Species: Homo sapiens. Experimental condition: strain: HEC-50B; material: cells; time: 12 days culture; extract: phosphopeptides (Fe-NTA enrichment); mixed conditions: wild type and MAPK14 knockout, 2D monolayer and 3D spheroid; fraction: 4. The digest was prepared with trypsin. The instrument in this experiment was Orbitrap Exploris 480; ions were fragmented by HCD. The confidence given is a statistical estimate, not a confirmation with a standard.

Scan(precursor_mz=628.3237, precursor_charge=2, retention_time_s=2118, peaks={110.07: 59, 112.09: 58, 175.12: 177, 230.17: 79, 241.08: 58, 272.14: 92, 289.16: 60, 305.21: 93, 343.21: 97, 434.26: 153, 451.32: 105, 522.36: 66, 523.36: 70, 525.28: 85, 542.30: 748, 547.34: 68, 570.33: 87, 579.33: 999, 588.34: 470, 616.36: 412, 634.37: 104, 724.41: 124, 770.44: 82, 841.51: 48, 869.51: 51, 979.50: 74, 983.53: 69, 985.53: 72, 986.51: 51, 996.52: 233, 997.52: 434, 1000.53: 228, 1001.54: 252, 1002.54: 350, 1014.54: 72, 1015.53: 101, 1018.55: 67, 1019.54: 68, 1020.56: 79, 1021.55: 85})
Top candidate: (tmtpro)-ELS(ph)PGVNR
Probability: 99%
Chemical formula: C44[13C]7H88N13[15N]2O19P
Share of listed intensity explained: 48%
Bonds covered: 5 of 7
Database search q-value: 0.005
Residues whose order the peaks leave open: P4-V6
Peak assignments: 579.33 precursor-H3PO4²⁺ | 542.30 y5 | 616.36 b3-H3PO4 | 175.12 y1 | 434.26 b1 | 724.41 y7-H3PO4 | 305.21 cleaved tag | 272.14 y2-NH3 | 525.28 y5-NH3 | 770.44 b5-H3PO4 | 547.34 b2 | 289.16 y2 | 112.09 R-NH3 immonium | 869.51 b6-H3PO4